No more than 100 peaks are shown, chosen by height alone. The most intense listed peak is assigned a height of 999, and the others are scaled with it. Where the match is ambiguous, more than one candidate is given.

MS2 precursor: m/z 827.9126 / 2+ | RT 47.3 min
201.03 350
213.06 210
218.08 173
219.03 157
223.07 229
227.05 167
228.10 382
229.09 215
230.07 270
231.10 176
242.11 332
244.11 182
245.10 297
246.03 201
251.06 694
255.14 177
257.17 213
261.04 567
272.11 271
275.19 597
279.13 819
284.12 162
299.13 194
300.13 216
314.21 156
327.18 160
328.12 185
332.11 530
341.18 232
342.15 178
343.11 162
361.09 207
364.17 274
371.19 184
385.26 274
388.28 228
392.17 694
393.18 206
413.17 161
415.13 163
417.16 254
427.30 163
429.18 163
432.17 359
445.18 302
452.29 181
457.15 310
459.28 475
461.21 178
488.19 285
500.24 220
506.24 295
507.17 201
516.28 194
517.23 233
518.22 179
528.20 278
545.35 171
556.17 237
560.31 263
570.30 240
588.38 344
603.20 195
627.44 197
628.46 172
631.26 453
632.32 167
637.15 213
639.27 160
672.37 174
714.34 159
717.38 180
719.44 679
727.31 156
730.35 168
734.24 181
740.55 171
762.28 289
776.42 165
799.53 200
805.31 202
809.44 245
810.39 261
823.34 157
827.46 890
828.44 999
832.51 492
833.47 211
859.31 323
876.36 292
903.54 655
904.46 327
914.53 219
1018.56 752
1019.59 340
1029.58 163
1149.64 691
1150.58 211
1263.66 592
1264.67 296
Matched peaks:
y2: 275.19
y3: 388.28
y4: 459.28
y5: 588.38
y6: 719.44
y7: 832.51
y8: 903.54
y8++: 452.29
y9: 1018.56
y10: 1149.64
y11: 1263.66
b2: 279.13
b3: 392.17
b4: 506.24
b5: 637.15
b7: 823.34
y2-H2O: 257.17
b4-H2O: 488.19
b6-H2O: 734.24
b7-H2O: 805.31
a2: 251.06
a3: 364.17
b3 isotope: 393.18
y7 isotope: 833.47
y8 isotope: 904.46
y9 isotope: 1019.59
y10 isotope: 1150.58
y11 isotope: 1264.67
Possible peptides:
#1 [+27.9949]-SYLNMDAIMEAIKK | 0.60
#2 S[+27.9949]YLNMDAIMEAIKK | 0.25
The site of the modification is ambiguous.
Precursor neutral mass: 1653.811 Da

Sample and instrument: Organism of origin: Homo sapiens. Sample details: strain: HEK293A; material: cells; genotype: co-transfected NTD-RRP1B and CTD-PP1g split TurboID; treatment: biotin labeling; time: 4 h biotin labeling; extract: streptavidin affinity purification, on-bead digestion. The proteins had been digested by trypsin. Instrument: LTQ Orbitrap; fragmentation: HCD. Expect fragment mass errors of up to 0.5 m/z.